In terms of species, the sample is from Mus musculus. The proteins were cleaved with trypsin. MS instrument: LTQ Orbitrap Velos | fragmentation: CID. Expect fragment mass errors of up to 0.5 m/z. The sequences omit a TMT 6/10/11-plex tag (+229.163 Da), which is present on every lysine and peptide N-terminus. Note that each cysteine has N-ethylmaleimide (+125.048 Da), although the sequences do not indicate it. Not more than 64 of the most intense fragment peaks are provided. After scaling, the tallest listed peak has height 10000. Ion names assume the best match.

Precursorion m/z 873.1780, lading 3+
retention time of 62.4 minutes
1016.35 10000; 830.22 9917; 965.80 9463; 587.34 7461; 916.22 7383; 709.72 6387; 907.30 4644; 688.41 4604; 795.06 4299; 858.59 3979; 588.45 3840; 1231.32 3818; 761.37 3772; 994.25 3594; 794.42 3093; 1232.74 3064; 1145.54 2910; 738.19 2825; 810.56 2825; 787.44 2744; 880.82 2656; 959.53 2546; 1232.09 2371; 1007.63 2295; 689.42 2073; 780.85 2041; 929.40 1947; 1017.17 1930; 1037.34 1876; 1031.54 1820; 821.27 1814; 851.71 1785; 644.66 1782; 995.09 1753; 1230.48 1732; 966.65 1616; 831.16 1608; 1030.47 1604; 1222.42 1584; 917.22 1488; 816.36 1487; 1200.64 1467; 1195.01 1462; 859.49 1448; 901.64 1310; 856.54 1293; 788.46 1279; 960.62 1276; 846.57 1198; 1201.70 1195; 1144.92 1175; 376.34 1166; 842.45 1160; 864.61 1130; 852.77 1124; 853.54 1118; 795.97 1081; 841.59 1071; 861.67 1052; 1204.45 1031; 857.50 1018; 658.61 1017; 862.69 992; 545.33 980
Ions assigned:
376.34 y1 +K
587.34 y3 +PN
688.41 y4 +T
787.44 y5 +V
858.59 y6 +A
959.53 y7 +T
1030.47 y8 +A
1200.64 y10 +GL
1037.34 y16²⁺
545.33 b3 +VSE
761.37 b5 +SE
709.72 b9²⁺
738.19 b10²⁺ +G
794.42 b11²⁺ +L
830.22 b12²⁺ +A
880.82 b13²⁺ +T
916.22 b14²⁺ +A
965.80 b15²⁺ +V
1016.35 b16²⁺ +T
588.45 y3+i
689.42 y4+i
788.46 y5+i
859.49 y6+i
960.62 y7+i
1201.70 y10+i
Hits:
#1 VSESEGKLEGLATAVTPNK (prob. 99%)
Elemental formula: C106[13C]12H200N25[15N]3O37
Intensity explained: 57%
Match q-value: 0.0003